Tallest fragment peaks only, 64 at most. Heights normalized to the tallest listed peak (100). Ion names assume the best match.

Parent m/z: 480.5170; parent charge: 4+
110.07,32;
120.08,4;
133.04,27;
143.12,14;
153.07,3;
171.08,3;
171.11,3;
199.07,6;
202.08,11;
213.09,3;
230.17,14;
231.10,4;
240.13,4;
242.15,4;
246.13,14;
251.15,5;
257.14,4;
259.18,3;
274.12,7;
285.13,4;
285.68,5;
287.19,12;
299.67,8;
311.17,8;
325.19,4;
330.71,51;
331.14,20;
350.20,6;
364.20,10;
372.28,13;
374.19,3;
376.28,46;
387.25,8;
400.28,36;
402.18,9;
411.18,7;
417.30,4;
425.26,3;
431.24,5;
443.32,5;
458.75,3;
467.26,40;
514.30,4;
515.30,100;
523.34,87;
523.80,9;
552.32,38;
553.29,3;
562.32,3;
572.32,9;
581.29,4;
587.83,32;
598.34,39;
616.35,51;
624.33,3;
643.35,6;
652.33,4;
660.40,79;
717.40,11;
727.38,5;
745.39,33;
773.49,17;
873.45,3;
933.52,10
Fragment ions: 110.07 H immonium; 120.08 F immonium; 133.04 C(cam) immonium; 143.12 internal GI-CO; 171.11 internal GI; 213.09 internal TE-H2O; 230.17 intact tag; 231.10 internal TE; 242.15 internal AGI; 246.13 internal IC(+57.02)-CO; 251.15 internal IH; 257.14 internal HF-CO; 274.12 internal IC(+57.02); 285.13 internal HF; 287.19 b1; 330.71 y3 2+; 331.14 internal GIC(+57.02); 372.28 a2; 376.28 y1; 387.25 y4 2+; 400.28 b2; 402.18 internal AGIC(+57.02); 411.18 internal C(+57.02)IH; 458.75 y5-NH3 2+; 467.26 y5 2+; 515.30 b3; 523.34 y2; 523.80 y6 2+; 552.32 y7 2+; 587.83 y8 2+; 598.34 b4-H2O; 616.35 b4; 643.35 y9-H2O 2+; 660.40 y3; 717.40 a5; 727.38 b5-H2O; 745.39 b5; 773.49 y4; 873.45 b7; 933.52 y5
Call: (+229.16)-GLDTEAGIC(+57.02)IHFK(+229.16)
Confidence: 99%
Molecular formula: C80[13C]8H141N19[15N]2O24S
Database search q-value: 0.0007
Protein: L-lysine-epsilon aminotransferase (EU348_22120, A0A411DTT3)
Residues: 140-152
Order not fixed by the main ion series: none

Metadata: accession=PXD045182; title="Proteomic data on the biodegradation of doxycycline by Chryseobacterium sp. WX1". Taxonomy: Chryseobacterium sp. P567. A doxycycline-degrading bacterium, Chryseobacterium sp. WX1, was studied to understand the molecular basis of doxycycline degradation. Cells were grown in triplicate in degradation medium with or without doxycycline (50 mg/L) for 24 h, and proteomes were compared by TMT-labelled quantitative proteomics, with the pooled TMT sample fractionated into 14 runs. Recorded for this sample: strain: WX1; material: cells; time: 24 h; medium: doxycycline degradation medium. Enzyme used for proteolysis: trypsin. Data were collected with HCD fragmentation on Orbitrap Exploris 480.